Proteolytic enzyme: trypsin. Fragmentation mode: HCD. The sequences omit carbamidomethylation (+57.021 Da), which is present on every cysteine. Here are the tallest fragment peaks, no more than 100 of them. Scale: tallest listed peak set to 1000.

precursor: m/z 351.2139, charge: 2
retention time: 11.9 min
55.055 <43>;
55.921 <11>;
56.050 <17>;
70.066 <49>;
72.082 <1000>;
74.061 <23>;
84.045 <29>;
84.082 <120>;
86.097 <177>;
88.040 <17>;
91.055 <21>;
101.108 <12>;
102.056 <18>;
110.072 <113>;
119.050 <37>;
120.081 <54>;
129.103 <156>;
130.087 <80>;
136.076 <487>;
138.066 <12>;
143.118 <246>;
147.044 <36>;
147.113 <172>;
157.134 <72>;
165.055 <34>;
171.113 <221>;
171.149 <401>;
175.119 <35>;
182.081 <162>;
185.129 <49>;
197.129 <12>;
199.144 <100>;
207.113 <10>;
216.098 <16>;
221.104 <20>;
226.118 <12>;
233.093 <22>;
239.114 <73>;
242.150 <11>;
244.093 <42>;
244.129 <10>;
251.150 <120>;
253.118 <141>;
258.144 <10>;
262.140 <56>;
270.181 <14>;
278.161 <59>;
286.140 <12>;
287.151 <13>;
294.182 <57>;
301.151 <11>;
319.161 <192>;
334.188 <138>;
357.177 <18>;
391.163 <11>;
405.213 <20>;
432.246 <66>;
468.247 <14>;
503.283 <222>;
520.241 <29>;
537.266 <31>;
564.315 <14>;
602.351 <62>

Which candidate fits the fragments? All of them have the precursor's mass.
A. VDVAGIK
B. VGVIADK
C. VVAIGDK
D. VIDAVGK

Chosen: C (VVAIGDK).

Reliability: near certain, 99%
Assigned peaks: 147.113 (y1), 262.140 (y2), 319.161 (y3), 432.246 (y4), 503.283 (y5), 602.351 (y6), 199.144 (b2), 270.181 (b3), 129.103 (y1-H2O), 130.087 (y1-NH3), 244.129 (y2-H2O), 301.151 (y3-H2O), 171.149 (a2), 143.118 (int. VA-CO), 157.134 (int. AI-CO), 171.113 (int. VA), 185.129 (int. AI), 242.150 (int. AIG), 286.140 (int. IGD), 357.177 (int. AIGD), 72.082 (Imm-V), 84.082 (Imm-K-NH3), 86.097 (Imm-L/I), 88.040 (Imm-D), 101.108 (Imm-K)